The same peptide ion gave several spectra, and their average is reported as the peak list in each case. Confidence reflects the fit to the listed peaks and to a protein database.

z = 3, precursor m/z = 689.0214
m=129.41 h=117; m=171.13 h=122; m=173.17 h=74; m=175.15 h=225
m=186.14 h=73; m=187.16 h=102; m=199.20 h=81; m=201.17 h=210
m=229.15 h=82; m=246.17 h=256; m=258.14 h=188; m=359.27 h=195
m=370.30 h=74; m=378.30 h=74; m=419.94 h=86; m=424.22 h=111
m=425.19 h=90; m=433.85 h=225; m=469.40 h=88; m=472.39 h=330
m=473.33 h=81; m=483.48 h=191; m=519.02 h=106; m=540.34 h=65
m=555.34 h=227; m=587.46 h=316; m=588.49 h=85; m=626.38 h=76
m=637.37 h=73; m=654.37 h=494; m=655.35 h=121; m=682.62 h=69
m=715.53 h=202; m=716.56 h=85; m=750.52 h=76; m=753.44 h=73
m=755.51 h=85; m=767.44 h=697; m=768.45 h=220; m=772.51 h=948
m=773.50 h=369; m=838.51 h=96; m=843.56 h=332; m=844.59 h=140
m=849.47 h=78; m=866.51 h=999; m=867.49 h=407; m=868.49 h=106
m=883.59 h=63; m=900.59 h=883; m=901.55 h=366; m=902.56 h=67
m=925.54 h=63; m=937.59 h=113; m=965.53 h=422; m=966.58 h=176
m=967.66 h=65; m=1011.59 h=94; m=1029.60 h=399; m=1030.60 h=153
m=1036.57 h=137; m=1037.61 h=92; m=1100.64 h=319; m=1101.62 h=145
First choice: DNGHMVIVVAEGAGQDLIAR (confidence 99%)
Monoisotopic mass: 2064.0422 Da
Bonds covered: 16 of 19
Ions assigned: y(1) (175.15), y(2) (246.17), y(3) (359.27), y(4) (472.39), y(5) (587.46), y(6) (715.53), y(7) (772.51), y(8) (843.56), y(9) (900.59), y(10) (1029.60), y(11) (1100.64), b(4) (424.22), b(5) (555.34), b(6) (654.37), b(7) (767.44), b(8) (866.51), b(8)^2+ (433.85), b(9) (965.53), b(9)^2+ (483.48), b(10) (1036.57), b(10)^2+ (519.02), y(2)-NH3 (229.15), y(7)-NH3 (755.51), y(9)-NH3 (883.59), y(10)-H2O (1011.59), b(6)-NH3 (637.37), b(7)-NH3 (750.52), b(8)-NH3 (849.47), a(6) (626.38), a(8) (838.51), y(4) isotope (473.33), y(5) isotope (588.49), b(6) isotope (655.35), y(6) isotope (716.56), b(7) isotope (768.45), y(7) isotope (773.50), y(8) isotope (844.59), b(8) isotope (867.49), y(9) isotope (901.55), b(9) isotope (966.58), y(10) isotope (1030.60), b(10) isotope (1037.61), y(11) isotope (1101.62)

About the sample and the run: The sample originates from Zea mays. The fragments were produced by HCD. Fragment masses are of low resolution, good to about 0.5 m/z.